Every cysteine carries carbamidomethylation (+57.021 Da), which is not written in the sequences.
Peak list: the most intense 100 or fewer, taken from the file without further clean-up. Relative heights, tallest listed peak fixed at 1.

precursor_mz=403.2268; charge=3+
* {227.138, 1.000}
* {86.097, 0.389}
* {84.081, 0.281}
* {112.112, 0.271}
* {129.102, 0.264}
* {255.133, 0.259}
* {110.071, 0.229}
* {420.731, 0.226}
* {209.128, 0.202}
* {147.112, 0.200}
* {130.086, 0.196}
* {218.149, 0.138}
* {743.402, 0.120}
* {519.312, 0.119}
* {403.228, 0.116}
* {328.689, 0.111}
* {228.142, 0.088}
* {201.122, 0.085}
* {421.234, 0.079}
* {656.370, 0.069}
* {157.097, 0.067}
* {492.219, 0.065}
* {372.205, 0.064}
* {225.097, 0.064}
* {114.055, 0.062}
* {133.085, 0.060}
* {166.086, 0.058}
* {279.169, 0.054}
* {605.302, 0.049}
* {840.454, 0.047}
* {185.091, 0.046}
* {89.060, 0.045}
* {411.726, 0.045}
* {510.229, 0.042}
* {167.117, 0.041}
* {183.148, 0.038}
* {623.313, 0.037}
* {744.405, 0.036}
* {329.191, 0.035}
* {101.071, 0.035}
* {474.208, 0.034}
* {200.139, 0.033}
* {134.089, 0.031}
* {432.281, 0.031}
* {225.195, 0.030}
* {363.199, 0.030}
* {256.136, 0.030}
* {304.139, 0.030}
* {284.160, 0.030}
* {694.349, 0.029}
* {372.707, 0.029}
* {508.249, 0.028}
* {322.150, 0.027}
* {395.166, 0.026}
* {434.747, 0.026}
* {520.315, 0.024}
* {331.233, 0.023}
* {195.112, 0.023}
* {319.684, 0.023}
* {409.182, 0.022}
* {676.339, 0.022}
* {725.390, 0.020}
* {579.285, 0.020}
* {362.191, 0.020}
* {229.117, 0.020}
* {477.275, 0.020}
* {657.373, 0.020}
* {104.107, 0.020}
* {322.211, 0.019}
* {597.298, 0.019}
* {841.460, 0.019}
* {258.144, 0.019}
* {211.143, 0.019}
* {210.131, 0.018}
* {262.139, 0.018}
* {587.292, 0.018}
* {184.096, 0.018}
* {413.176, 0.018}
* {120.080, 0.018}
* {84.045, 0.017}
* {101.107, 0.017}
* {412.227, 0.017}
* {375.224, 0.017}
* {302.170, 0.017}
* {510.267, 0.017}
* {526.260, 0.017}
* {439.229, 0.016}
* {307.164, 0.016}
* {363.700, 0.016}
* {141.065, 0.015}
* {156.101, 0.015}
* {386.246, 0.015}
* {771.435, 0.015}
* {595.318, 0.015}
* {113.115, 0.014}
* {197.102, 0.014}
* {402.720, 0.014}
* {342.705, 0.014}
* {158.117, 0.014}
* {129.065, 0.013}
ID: [+26.0157]-DLLPSHSTIAK 85%
Theoretical neutral mass: 1206.6608 Da
Mass error: -1.9 ppm
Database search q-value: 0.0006
Order not shown by the fragments: D1-L2
Explained peaks: 84.08 imm K-NH3; 86.10 imm L/I; 101.11 imm K; 110.07 imm H; 114.06 a1; 129.10 y1-H2O; 130.09 y1-NH3; 147.11 y1; 157.10 PS-CO internal; 183.15 LP-CO internal; 185.09 PS internal; 197.10 SH-CO internal; 200.14 y2-H2O; 201.12 y2-NH3; 211.14 LP internal; 218.15 y2; 225.10 SH internal; 227.14 a2; 228.14 a2 13C; 255.13 b2; 256.14 b2 13C; 284.16 STI-H2O internal; 302.17 STI internal; 304.14 PSH-H2O internal; 319.68 y6-H2O++; 322.15 PSH internal; 328.69 y6++; 329.19 y6++ 13C; 331.23 y3; 363.20 y7-H2O++; 363.70 y7-H2O++ 13C; 372.21 y7++; 372.71 y7++ 13C; 403.23 precursor+++; 409.18 PSHS internal; 411.73 y8-H2O++; 412.23 y8-H2O++ 13C; 413.18 SHST internal; 420.73 y8++; 421.23 y8++ 13C; 432.28 y4; 439.23 HSTI internal; 477.28 y9++; 510.23 PSHST internal; 519.31 y5; 520.32 y5 13C; 623.31 PSHSTI internal; 656.37 y6; 657.37 y6 13C; 725.39 y7-H2O; 743.40 y7; 744.41 y7 13C; 840.45 y8; 841.46 y8 13C

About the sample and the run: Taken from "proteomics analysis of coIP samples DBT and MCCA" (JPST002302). Sample species: Mus musculus. Proteins were digested with trypsin. Instrument: Q Exactive (fragmentation by HCD).